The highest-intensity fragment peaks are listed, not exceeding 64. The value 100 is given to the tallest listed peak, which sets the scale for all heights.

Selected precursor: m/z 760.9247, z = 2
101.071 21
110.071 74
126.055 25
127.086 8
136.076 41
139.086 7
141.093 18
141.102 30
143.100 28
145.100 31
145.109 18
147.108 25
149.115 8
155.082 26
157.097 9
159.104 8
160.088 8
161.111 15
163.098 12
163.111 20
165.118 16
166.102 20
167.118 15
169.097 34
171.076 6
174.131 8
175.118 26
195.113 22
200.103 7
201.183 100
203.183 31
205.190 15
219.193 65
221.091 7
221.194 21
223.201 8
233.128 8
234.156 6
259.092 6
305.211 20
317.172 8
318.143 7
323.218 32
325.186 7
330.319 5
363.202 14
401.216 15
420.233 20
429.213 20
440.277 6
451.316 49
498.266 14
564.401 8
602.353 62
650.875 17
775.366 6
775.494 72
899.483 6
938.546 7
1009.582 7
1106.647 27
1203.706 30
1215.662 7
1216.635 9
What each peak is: y1 = 451.316, y2 = 564.401, y4 = 775.494, y7 = 1106.647, y8 = 1203.706, y8 2+ = 602.353, y9 2+ = 650.875, b2 = 221.091, b3 = 318.143, PNL internal = 325.186, PPPA internal = 363.202, PPAY internal = 429.213, immonium Y = 136.076, tag ion = 305.211
Plausible peptides:
* YGPPPAYPNLK(itraq8) | 99%
Molecular formula: C66[13C]7H109N16[15N]O18
Error: +0.4 ppm
Cleavages seen: 6 of 10
Protein: PSP proline-rich domain-containing protein (PCOR1329_LOCUS75537, A0ABN9XG28)
Order not shown by the fragments: Y1-G2, P5-Y7, P8-N9

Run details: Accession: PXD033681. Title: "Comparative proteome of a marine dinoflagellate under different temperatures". organism=Prorocentrum donghaiense. Experimental condition: material: cells; medium: K medium in filtered seawater (30 psu); itraq mix: 19, 22, 25 and 28 °C, two biological replicates each. Enzymatic digestion was performed using trypsin. MS/MS on Q Exactive, fragmentation by HCD.